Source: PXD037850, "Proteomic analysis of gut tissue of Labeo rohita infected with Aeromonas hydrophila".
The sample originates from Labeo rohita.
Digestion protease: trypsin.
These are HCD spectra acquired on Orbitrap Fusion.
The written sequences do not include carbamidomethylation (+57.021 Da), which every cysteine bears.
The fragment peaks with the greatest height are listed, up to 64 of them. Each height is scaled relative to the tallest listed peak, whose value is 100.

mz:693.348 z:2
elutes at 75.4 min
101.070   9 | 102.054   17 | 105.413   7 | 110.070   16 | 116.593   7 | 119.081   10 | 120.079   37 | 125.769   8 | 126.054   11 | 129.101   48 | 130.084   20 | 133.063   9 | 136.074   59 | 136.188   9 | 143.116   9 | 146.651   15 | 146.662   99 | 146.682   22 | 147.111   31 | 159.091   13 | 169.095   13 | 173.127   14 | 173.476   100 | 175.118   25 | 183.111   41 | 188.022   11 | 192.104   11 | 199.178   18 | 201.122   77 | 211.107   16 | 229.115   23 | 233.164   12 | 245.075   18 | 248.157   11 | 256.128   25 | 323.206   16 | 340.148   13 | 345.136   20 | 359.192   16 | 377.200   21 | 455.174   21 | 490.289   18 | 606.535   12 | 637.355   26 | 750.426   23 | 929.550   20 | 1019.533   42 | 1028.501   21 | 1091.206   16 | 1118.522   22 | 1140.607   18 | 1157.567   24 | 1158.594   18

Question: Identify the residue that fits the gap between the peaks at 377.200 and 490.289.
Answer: The peaks are 113.089 apart, matching leucine or isoleucine (L/I) with residue mass 113.084.

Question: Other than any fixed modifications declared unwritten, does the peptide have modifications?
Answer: No modifications to list.

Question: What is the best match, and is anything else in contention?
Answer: EVEDYIFIETK
Match probability: 99%
Next best: none

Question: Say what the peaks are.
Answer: a1 102.054, immonium F 120.079, y1-H2O 129.101, y1-NH3 130.084, immonium Y 136.074, y1 147.111, a2 201.122, b2-H2O 211.107, b2 229.115, y2 248.157, b3-H2O 340.148, y3-H2O 359.192, y3 377.200, b4-H2O 455.174, y4 490.289, y5 637.355, y6 750.426, y8 1028.501, y9 1157.567

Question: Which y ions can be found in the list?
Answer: y1, y2, y3, y4, y5, y6, y8 and y9.

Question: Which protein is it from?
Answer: Apoptosis inhibitor 5 (ROHU_008091, A0A498MBP6), residues 165 to 175 (shared; other genes: 1).

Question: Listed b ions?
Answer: b2.